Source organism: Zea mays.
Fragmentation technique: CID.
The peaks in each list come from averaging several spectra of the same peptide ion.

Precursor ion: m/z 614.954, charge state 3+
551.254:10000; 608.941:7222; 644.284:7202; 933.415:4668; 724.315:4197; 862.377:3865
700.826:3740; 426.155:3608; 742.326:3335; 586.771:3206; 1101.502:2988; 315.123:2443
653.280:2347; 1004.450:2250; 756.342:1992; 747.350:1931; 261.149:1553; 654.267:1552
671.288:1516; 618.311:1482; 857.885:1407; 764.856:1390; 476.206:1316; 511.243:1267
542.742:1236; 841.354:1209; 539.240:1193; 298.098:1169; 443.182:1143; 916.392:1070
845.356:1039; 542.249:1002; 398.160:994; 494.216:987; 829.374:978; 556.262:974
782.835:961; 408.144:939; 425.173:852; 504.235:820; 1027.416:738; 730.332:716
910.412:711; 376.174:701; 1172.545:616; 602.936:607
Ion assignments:
m/z 261.149: y2+
m/z 376.174: y3+
m/z 618.311: y5+
m/z 747.350: y6+
m/z 862.377: y7+
m/z 933.415: y8+
m/z 1004.450: y9+
m/z 1101.502: y10+
m/z 551.254: y10++
m/z 1172.545: y11+
m/z 586.771: y11++
m/z 644.284: y12++
m/z 700.826: y13++
m/z 764.856: y14++
m/z 829.374: y15++
m/z 857.885: y16++
m/z 315.123: b3+
m/z 443.182: b4+
m/z 556.262: b5+
m/z 671.288: b6+
m/z 742.326: b7+
m/z 910.412: b9+
m/z 730.332: y6-NH3+
m/z 845.356: y7-NH3+
m/z 916.392: y8-NH3+
m/z 494.216: y9-NH3++
m/z 542.249: y10-H2O++
m/z 542.742: y10-NH3++
m/z 756.342: y14-NH3++
m/z 298.098: b3-NH3+
m/z 425.173: b4-H2O+
m/z 426.155: b4-NH3+
m/z 539.240: b5-NH3+
m/z 653.280: b6-H2O+
m/z 654.267: b6-NH3+
m/z 724.315: b7-H2O+
m/z 782.835: b15-H2O++
m/z 608.941: precursor-H2O+++
Assignment: QGEQIDAPAADENKDNK
Assignment confidence: very strong, 99%
Modifications: none
Cleavages seen: 14 of 16
Residues the ladder does not order: N13-K14, N16-K17